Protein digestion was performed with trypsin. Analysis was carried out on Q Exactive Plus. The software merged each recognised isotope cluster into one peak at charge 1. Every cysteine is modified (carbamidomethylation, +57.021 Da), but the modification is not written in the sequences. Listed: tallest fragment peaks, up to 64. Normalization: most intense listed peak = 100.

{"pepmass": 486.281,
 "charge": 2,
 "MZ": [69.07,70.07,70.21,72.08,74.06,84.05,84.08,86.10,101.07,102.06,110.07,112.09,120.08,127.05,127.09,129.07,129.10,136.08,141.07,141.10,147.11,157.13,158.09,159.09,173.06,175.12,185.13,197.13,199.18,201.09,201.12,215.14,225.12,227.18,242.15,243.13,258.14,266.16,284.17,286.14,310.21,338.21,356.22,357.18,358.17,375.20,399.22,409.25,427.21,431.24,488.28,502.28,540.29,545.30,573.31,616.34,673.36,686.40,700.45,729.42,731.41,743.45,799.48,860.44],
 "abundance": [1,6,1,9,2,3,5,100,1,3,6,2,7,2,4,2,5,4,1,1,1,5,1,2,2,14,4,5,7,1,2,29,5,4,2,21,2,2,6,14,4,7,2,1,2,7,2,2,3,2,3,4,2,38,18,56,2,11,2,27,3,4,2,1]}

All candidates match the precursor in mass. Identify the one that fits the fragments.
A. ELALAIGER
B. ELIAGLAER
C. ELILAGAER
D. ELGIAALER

Pick B, ELIAGLAER. The matched b and y ions number 4 for A, 8 for B, 6 for C and 4 for D.

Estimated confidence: near certain
Fragment annotation:
86.10 Imm-L/I
616.34 y6
545.30 y5
215.14 a2
729.42 y7
243.13 b2
175.12 y1
375.20 y3
338.21 b3-18
199.18 internal LI-28
157.13 internal IA-28
225.12 b2-18
185.13 internal IA
227.18 internal LI
488.28 y4
84.05 Imm-E-18
102.06 a1
356.22 b3
129.07 internal AG
112.09 Imm-R-17
358.17 y3-17
242.15 internal IAG
409.25 b4-18
201.09 internal AE
101.07 internal AG-28
158.09 y1-17